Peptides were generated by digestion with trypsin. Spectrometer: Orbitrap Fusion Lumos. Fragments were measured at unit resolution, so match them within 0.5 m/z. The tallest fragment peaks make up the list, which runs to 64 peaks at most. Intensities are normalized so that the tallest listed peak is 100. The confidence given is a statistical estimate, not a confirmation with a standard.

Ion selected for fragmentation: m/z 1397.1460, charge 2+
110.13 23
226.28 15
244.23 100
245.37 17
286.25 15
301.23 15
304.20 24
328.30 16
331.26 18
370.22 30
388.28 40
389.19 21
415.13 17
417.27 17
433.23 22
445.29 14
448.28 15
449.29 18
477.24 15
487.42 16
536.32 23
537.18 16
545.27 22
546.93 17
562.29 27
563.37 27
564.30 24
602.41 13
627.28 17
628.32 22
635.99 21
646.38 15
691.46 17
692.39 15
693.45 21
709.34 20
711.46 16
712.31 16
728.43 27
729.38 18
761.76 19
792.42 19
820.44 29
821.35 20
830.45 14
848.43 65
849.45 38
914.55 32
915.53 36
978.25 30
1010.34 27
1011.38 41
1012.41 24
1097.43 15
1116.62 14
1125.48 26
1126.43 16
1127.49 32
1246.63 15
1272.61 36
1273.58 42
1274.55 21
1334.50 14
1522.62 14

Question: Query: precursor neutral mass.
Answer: The value is 2792.277 Da, the product of (m/z − 1.00728) and 2.

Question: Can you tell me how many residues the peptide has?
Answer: Residues: 25.

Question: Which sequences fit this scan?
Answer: TDSFLFHYNFPPYSVGETGM(+15.99)VGSPK
Match probability: 0.98
Alternative assignments: none close

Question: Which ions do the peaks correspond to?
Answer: 110.13 [Imm-H]; 226.28 [y2-H2O]; 244.23 [y2]; 286.25 [b3-H2O]; 304.20 [b3]; 331.26 [y3]; 370.22 [y4-H2O]; 388.28 [y4]; 433.23 [b4-H2O]; 487.42 [y5]; 536.32 [a5]; 564.30 [b5]; 691.46 [y7]; 693.45 [b6-H2O]; 711.46 [b6]; 792.42 [y8]; 820.44 [a7]; 830.45 [b7-H2O]; 848.43 [b7]; 849.45 [b7 13C]; 1011.38 [b8]; 1012.41 [b8 13C]; 1125.48 [b9]; 1126.43 [b9 13C]; 1272.61 [b10]

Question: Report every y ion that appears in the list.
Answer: y2, y3, y4, y5, y7 and y8.